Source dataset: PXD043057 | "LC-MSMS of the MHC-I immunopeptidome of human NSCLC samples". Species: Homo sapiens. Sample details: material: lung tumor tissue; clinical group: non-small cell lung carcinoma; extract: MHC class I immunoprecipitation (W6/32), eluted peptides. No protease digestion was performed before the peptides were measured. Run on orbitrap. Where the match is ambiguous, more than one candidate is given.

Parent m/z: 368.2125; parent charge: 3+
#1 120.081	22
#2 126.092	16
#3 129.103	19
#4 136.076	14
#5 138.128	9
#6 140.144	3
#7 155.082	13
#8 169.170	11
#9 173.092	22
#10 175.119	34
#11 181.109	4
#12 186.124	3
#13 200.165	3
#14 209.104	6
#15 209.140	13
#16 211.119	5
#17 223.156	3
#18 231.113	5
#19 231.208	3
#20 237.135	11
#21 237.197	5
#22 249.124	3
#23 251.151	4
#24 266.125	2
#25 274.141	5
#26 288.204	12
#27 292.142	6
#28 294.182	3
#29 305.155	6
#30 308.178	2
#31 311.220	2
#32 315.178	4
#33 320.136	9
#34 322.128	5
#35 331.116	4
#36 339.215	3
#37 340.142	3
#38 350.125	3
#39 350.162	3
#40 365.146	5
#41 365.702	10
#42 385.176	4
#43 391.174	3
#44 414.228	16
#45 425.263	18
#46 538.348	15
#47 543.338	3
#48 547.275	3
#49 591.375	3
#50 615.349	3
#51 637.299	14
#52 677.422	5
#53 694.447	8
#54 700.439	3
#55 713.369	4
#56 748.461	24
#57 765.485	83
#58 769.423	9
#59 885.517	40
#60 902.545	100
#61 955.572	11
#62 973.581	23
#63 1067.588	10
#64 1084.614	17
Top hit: EAHARIHLR
Estimated confidence: 0.99
Competing matches: none close
Mods: none
Calculated mass: 1101.6156 Da
Protein match: DNA replication licensing factor MCM2 (MCM2, P49736)
Residues: 775-783
Taxon: Homo sapiens
Residues whose order the peaks leave open: none
Peak labels: 175.12: y1+ | 288.20: y2+ | 425.26: y3+ | 538.35: y4+ | 694.45: y5+ | 765.49: y6+ | 902.55: y7+ | 973.58: y8+ | 677.42: y5-NH3+ | 339.22: y5-NH3++ | 748.46: y6-NH3+ | 885.52: y7-NH3+ | 320.14: b3-H2O+ | 391.17: b4-H2O+ | 547.28: b5-H2O+ | 274.14: b5-H2O++ | 173.09: a2+ | 181.11: internal AH-CO | 209.10: internal AH | 223.16: internal IH-CO | 251.15: internal IH